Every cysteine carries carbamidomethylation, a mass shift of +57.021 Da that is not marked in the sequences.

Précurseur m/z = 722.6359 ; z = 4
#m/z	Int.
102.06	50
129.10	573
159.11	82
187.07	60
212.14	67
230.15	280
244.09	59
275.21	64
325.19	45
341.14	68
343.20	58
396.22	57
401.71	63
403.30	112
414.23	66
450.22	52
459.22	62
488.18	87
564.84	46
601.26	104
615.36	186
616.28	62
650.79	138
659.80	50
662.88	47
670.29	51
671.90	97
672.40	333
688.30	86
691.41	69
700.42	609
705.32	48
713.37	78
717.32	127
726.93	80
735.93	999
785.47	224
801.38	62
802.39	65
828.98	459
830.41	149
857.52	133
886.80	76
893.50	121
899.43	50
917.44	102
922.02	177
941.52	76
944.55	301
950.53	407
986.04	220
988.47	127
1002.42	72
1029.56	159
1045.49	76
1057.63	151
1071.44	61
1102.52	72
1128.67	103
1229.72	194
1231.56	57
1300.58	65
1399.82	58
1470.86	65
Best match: TKPQDM[Oxidation]ISAGGESVAGITAISGKPGDKKK
P(correct): 0.99
Chemical formula: C122H211N35O43S | Precursor mass error: +0.8 ppm | Explained intensity: 91% | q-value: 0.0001 | Neutral mass: 2886.514 Da
Ions assigned: 102.06 imm E; 129.10 y1-18; 187.07 int GE; 212.14 b2-18; 230.15 b2; 244.09 int QD; 275.21 y2; 341.14 int PQD; 343.20 int AGIT; 403.30 y3; 450.22 b8-18^2; 459.22 b8^2; 488.18 int PQDM[Oxidation]; 564.84 y11^2; 601.26 int PQDM[Oxidation]I; 615.36 y12^2; 616.28 b12^2; 650.79 b13-18^2; 659.80 b13^2; 671.90 y13^2; 672.40 y6; 688.30 int PQDM[Oxidation]IS; 691.41 y14-18^2; 700.42 y14^2; 717.32 b6; 726.93 y15-18^2; 735.93 y15^2; 785.47 y16^2; 828.98 y17^2; 830.41 b7; 857.52 y8; 886.80 y27^3; 893.50 y18^2; 899.43 b8-18; 917.44 b8; 922.02 y19^2; 941.52 y20-18^2; 944.55 y9; 950.53 y20^2; 986.04 y21^2; 988.47 b9; 1029.56 y22^2; 1045.49 b10; 1057.63 y10; 1102.52 b11; 1128.67 y11; 1229.72 y12; 1231.56 b12; 1300.58 b13-18; 1399.82 y14; 1470.86 y15

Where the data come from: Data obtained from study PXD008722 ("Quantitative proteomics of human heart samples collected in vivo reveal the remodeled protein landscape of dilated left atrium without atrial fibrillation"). Taxon: Homo sapiens. Conditions of this sample: material: right atrium biopsy; clinical group: mitral valve regurgitation; fraction: 8. Peptides were generated by digestion with trypsin. MS instrument: Q Exactive | fragmentation: HCD.